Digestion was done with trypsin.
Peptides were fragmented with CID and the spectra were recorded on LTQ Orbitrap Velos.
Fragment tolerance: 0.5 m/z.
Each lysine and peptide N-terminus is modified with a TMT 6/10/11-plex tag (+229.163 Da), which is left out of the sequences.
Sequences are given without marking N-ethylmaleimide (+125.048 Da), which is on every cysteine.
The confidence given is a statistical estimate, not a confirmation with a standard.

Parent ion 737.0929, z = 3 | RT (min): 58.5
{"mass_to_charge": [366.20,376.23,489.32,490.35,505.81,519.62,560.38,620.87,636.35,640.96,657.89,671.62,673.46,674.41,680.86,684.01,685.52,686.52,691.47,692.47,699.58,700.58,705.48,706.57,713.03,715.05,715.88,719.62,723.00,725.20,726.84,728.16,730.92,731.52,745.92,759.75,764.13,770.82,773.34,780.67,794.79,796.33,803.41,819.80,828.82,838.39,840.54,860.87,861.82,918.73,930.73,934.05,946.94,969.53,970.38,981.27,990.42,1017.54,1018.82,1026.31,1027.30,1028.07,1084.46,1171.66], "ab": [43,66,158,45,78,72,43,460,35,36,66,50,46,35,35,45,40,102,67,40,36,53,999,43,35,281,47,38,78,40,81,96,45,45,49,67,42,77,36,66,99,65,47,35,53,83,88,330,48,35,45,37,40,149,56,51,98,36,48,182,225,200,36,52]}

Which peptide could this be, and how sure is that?
SGKPPISDMFSDLK [99%]

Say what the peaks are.
376.23 y1; 489.32 y2; 838.39 y5; 969.53 y6; 1084.46 y7; 1171.66 y8; 731.52 b3; 620.87 b8 2+; 686.52 b9 2+; 803.41 b11 2+; 860.87 b12 2+; 794.79 b11-H2O 2+ or b11-NH3 2+; 490.35 y2 isotope; 970.38 y6 isotope

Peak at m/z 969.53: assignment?
The annotation at m/z 969.53 is y6, which stands for the last 6 residues (MFSDLK), charge 1+.

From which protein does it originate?
Utrophin (Utrn, E9Q6R7), residues 48 to 61; it is shared, with other genes numbering 1.

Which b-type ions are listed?
b3, b8, b9, b11 and b12.

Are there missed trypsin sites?
Missed cleavages: none.